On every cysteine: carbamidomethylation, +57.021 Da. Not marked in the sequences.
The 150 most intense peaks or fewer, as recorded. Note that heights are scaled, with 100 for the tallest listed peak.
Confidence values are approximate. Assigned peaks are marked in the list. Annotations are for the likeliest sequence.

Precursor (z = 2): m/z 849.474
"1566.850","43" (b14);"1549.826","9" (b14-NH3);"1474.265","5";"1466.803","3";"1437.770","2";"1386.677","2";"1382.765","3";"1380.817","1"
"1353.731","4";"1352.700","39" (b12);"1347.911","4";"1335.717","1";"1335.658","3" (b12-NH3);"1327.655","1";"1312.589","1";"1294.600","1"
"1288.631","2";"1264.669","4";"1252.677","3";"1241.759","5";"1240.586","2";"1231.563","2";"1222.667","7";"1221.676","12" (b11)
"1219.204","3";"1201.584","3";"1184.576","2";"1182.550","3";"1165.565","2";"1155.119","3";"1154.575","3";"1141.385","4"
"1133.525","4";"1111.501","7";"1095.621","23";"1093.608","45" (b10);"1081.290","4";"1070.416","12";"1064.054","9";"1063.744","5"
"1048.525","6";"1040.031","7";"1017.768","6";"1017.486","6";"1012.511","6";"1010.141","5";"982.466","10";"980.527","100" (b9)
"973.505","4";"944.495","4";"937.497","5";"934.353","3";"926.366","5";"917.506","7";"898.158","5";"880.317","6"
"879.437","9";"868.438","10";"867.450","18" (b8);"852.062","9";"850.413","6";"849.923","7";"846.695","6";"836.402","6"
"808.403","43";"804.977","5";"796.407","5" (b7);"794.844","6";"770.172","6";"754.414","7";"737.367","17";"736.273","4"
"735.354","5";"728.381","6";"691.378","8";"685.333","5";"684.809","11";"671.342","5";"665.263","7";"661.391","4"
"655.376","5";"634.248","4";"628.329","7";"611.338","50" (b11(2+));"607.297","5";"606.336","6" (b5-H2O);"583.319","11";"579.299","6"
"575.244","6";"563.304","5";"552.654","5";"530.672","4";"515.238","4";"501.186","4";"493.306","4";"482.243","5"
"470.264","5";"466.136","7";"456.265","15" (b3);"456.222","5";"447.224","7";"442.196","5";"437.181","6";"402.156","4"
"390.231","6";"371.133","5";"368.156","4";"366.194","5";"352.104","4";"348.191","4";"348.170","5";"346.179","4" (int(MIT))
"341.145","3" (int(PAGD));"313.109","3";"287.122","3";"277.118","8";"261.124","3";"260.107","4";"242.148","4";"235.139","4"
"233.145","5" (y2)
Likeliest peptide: RWLPAGDALLQMITI
Estimated confidence: secure
Modifications: none; Monoisotopic mass: 1696.9334 Da; Explained intensity: 38%; Bond coverage: 9 of 14; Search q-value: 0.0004; Protein match: Elongation factor 2 (Eef2, P58252); Organism: Mus musculus; Measured neutral mass: 1696.933 Da; Termini: one end was not made by the enzyme

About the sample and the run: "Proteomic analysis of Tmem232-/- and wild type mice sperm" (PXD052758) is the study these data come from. The sample comes from Mus musculus. Experimental condition: material: sperm from caudal epididymis; time: 8 weeks old; multiplexed genotypes: Tmem232 knockout and wild type. Proteolytic enzyme: trypsin. These spectra were measured on timsTOF Pro. Multiply charged fragments may be listed at their singly charged m/z, since the data were charge-deconvoluted.